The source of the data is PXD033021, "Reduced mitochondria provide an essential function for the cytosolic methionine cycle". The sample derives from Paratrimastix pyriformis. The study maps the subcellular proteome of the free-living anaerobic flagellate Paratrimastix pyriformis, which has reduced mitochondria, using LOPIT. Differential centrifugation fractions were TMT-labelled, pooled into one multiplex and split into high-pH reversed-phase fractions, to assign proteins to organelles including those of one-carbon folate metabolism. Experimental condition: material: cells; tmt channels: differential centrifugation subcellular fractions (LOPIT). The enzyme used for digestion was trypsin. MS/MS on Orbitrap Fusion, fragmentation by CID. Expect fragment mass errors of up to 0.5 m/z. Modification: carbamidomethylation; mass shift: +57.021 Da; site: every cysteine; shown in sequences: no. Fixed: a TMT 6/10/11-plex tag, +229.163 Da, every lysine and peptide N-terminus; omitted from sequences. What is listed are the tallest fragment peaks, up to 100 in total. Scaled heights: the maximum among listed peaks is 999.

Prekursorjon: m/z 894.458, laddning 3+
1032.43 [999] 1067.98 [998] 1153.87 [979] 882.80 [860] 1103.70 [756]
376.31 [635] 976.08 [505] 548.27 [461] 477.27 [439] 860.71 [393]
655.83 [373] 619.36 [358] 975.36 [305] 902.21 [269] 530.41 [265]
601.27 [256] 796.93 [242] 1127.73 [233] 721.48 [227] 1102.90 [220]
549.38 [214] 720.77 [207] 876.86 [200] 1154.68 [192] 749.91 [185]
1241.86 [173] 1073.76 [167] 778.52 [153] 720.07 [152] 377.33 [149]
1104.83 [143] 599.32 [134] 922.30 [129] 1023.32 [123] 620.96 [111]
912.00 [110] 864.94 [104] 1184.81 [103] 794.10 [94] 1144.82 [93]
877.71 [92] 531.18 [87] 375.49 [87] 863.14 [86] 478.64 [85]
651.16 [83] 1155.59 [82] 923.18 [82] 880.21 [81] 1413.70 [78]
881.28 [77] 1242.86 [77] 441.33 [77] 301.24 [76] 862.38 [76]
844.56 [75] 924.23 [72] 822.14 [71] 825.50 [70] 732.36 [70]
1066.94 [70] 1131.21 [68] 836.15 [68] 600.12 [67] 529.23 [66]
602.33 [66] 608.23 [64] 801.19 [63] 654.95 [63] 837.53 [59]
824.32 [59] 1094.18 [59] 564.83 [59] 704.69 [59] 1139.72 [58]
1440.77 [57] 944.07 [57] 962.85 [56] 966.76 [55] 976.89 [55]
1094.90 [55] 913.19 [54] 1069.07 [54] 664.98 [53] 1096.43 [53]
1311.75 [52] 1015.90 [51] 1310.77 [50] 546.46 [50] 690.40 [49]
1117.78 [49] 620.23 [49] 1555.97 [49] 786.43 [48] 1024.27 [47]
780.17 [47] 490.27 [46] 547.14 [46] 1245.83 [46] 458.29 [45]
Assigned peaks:
| m/z | ion |
|---|---|
| 376.31 | y1 +K |
| 477.27 | y2 +T |
| 548.27 | y3 +A |
| 619.36 | y4 +A |
| 732.36 | y5 +L |
| 301.24 | b1 +A |
| 922.30 | b6 |
| 1310.77 | b9 +PYQ |
| 655.83 | b9^2 |
| 720.77 | b10^2 +E |
| 794.10 | b11^2 +F |
| 844.56 | b12^2 +T |
| 902.21 | b13^2 +D |
| 975.36 | b14^2 +F |
| 1032.43 | b15^2 +L |
| 1067.98 | b16^2 +A |
| 1102.90 | b17^2 +A |
| 1153.87 | b18^2 +T |
| 530.41 | y3-H2O |
| 601.27 | y4-H2O |
| 377.33 | y1+i |
| 549.38 | y3+i |
| 620.23 | y4+i |
| 923.18 | b6+i |
| 1311.75 | b9+i |
Candidate peptides:
1) APFEM[Oxidation]TPYQEFTDFLAATK (confidence 99%)
Mods: oxidation on M5; Molecular formula: C119[13C]8H187N23[15N]2O36S; Calculated monoisotopic mass: 2680.3500 Da; Bonds covered: 12 of 18; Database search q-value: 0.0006; Organism: Paratrimastix pyriformis; Residues whose order the peaks leave open: P2-T6, P7-Q9